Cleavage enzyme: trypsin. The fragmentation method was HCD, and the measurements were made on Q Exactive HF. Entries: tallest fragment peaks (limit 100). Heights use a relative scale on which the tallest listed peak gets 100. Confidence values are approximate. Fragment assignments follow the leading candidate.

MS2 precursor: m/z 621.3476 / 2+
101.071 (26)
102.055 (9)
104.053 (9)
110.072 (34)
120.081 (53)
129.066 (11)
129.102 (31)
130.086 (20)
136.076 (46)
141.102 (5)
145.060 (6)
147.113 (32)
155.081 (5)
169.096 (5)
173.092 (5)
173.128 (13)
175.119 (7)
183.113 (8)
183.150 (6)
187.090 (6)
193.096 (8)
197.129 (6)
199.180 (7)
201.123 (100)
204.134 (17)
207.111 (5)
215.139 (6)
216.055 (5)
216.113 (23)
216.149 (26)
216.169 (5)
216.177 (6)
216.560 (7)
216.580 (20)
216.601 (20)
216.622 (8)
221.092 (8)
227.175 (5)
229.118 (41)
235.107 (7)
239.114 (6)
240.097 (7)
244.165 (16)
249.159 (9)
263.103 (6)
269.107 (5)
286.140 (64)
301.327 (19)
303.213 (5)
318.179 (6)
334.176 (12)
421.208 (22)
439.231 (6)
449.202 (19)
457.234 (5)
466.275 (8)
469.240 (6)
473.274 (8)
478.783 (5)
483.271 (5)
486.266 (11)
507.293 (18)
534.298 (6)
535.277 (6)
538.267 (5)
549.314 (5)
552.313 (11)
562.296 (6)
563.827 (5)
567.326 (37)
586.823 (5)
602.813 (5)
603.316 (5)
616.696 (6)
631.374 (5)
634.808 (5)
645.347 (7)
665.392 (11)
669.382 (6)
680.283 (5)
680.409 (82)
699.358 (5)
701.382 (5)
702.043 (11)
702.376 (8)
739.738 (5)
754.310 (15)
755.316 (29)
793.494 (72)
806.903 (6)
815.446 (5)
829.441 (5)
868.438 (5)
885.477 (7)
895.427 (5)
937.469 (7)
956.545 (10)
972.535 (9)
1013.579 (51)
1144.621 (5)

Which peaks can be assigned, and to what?
y1-H2O	129.102
y1-NH3	130.086
immonium Y	136.076
y1	147.113
int(GY-CO)	193.096
int(IT-H2O)	197.129
int(II-CO)	199.180
a2	201.123
int(IT)	215.139
int(GY)	221.092
int(II)	227.175
b2	229.118
b3	286.140
y2	303.213
int(LGY)	334.176
a4	421.208
b4	449.202
y3	466.275
y7²⁺	478.783
y8²⁺	507.293
y4-H2O	549.314
b5	562.296
y9²⁺	563.827
y4	567.326
y5	680.409
y6	793.494
y7	956.545
y8	1013.579

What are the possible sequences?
{"DLGYIITYRK": "99%"}

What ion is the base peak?
m/z 201.123 corresponds to a2, i.e. the first 2 residues (DL), charge 1+, minus CO.

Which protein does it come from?
Tissue factor (F3, P20352), residues 182 to 191.

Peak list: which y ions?
y1, y2, y3, y4, y5, y6, y7, y8 and y9.

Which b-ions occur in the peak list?
b2, b3, b4 and b5.